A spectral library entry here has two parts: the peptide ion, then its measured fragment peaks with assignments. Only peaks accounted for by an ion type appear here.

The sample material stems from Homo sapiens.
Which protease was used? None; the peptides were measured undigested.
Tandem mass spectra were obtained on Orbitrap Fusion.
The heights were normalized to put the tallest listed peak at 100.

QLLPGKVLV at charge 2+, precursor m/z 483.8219
118.086/17 = y(1)|214.156/67 = a(2)|224.140/40 = b(2)-H2O|231.170/22 = y(2)|242.150/27 = b(2)|
283.177/72 = int(PGK)|355.234/30 = b(3)|359.735/28 = b(7)-H2O++|382.245/73 = int(PGKV)|495.329/100 = int(PGKVL)|
612.411/76 = y(6)
How sure: 90%